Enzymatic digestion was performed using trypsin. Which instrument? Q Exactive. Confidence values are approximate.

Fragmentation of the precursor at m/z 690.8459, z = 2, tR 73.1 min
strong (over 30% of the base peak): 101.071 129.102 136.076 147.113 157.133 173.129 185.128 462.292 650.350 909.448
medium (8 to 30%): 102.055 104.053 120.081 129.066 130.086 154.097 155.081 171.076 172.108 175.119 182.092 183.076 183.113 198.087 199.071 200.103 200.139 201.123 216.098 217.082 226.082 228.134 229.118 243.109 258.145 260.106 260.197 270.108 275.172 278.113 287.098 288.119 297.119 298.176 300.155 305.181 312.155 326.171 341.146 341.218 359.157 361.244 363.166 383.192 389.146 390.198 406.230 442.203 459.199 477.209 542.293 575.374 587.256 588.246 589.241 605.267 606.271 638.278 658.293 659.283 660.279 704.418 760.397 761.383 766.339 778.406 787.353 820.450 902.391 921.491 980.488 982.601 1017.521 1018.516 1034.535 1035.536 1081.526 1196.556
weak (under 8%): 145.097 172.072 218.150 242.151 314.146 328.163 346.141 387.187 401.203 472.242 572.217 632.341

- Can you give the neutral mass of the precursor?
  1379.677 Da, where the mass equals 2 times (m/z − 1.00728).

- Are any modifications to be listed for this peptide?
  None.

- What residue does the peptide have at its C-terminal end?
  That is lysine (K).

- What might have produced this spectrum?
  ALDTAMQPFTSAK, 0.99

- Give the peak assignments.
  y1 (147.113), y2 (218.150), y3 (305.181), y4 (406.230), y6 (650.350), y7 (778.406), y8 (909.448), y9 (980.488), y10 (1081.526), y11 (1196.556), b2 (185.128), b3 (300.155), b4 (401.203), b5 (472.242), y1-H2O (129.102), y1-NH3 (130.086), y2-H2O (200.139), y2-NH3 (201.123), y6-H2O (632.341), y7-H2O (760.397), y7-NH3 (761.383), b4-H2O (383.192), a2 (157.133), internal-DTA-H2O (270.108), internal-DTA (288.119), immonium Q (101.071), immonium M (104.053), immonium F (120.081)

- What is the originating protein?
  Enoyl-[acyl-carrier-protein] reductase, mitochondrial (mecr, A0A8C4F5Y5), residues 358 to 370.